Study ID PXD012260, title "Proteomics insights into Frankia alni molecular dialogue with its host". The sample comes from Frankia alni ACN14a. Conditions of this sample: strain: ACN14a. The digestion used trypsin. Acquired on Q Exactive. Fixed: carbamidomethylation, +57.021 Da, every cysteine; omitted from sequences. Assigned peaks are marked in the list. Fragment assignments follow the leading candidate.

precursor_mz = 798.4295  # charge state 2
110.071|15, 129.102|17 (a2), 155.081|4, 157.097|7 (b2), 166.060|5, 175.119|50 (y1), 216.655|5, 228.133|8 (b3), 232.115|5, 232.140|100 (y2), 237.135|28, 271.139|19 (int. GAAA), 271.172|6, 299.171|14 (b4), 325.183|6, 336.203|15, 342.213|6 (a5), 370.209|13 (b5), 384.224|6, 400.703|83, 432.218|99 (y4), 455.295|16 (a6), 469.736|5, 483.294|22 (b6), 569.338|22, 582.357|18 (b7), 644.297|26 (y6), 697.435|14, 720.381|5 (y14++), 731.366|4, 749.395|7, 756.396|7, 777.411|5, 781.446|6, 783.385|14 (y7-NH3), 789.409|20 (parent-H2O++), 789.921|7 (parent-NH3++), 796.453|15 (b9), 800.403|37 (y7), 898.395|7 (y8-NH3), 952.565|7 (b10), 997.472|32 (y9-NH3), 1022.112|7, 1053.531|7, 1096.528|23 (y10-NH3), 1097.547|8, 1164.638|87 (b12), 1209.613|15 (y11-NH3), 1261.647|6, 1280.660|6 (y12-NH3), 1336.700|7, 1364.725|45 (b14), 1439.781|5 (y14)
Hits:
1. VGAAALVVDRPDAEGR, 0.99
Modified residues: none
Elemental formula: C67H114N22O23
Calculated monoisotopic mass: 1594.8427 Da
Explained intensity: 72%
From protein: Cytidine deaminase (cdd, Q0RRG4)
Position in protein: 44-59
Taxon: Frankia alni
Precursor neutral mass: 1594.844 Da